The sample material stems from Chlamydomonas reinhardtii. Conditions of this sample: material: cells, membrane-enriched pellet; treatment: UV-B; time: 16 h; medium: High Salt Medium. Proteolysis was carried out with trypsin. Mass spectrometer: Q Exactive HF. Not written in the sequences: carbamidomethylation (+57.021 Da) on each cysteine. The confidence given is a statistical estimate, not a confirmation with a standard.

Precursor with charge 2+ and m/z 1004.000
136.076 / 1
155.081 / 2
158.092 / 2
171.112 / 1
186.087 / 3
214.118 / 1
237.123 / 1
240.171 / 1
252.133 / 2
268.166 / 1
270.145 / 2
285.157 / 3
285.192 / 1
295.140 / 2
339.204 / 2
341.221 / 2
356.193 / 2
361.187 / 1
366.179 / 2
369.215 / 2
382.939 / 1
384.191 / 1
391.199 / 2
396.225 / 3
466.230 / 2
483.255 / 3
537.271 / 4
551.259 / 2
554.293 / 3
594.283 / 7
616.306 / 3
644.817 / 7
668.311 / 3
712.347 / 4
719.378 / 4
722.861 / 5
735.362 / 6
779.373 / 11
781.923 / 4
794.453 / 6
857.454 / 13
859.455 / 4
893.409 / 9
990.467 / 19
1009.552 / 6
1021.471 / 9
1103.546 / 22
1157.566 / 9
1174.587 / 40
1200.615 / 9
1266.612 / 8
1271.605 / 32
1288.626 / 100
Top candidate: GPIQNLDDHLANPTAVNAF
Chance of being right: 99%
Other candidates: none close
Formula: C88H135N25O29; Intensity explained: 73%; Bond coverage: 9 of 18; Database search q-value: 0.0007; Measured neutral mass: 2005.985 Da; Specificity: one end was not made by the enzyme; Order taken from the database: G1-P2, N5-H9, P13-A15, V16-N17, A18-F19
Assigned peaks:
- 155.081: b2
- 158.092: internal AN-CO
- 171.112: internal AV
- 186.087: internal AN
- 214.118: internal VN
- 237.123: y2
- 240.171: a3
- 252.133: internal PTA-H2O
- 268.166: b3
- 270.145: internal PTA
- 285.157: internal AVN
- 339.204: internal PIQ
- 356.193: internal IQN
- 366.179: internal DHL
- 369.215: internal PTAV
- 396.225: b4
- 483.255: internal PTAVN
- 554.293: internal PTAVNA
- 644.817: b12^2
- 719.378: y7
- 735.362: b14-NH3^2
- 779.373: b15^2
- 990.467: b9
- 1103.546: b10
- 1157.566: b11-NH3
- 1174.587: b11
- 1271.605: b12-NH3
- 1288.626: b12